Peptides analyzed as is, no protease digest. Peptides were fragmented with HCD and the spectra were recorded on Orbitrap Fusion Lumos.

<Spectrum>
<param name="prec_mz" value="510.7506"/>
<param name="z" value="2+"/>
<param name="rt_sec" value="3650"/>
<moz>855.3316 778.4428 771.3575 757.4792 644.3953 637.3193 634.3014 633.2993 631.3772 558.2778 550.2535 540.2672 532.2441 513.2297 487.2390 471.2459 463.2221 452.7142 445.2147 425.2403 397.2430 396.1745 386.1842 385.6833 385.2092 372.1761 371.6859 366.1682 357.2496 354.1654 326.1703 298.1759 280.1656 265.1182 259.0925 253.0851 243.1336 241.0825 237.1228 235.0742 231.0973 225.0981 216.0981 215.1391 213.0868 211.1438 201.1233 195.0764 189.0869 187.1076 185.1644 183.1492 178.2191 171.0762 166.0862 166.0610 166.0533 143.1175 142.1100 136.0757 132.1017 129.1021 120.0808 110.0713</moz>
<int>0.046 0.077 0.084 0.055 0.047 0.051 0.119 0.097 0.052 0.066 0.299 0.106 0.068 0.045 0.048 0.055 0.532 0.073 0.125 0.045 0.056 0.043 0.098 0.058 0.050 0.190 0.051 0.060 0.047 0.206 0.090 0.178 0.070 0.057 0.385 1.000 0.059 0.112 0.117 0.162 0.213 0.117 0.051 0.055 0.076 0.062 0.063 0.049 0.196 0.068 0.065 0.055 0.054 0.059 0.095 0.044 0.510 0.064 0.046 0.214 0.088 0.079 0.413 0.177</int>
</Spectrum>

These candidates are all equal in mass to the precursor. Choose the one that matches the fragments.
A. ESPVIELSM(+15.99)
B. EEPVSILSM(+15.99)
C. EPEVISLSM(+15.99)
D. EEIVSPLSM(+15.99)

Selected: D, EEIVSPLSM(+15.99). Matched fragment ions of the b and y series: 3 for A, 4 for B, 3 for C and 9 for D.

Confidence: 0.99
Annotated peaks:
- y1, 166.0533
- int PL-CO, 183.1492
- int VS, 187.1076
- y2-CH4SO, 189.0869
- int LS, 201.1233
- int PL, 211.1438
- int EI-CO, 215.1391
- a2, 231.0973
- y2-H2O, 235.0742
- b2-H2O, 241.0825
- int EI, 243.1336
- y2, 253.0851
- b2, 259.0925
- int SPL-H2O, 280.1656
- int SPL, 298.1759
- b3-H2O, 354.1654
- y3, 366.1682
- b3, 372.1761
- int SPLS, 385.2092
- int IVSP, 397.2430
- y4-H2O, 445.2147
- y4, 463.2221
- b4, 471.2459
- y5-H2O, 532.2441
- b5-H2O, 540.2672
- y5, 550.2535
- b5, 558.2778
- b6-H2O, 637.3193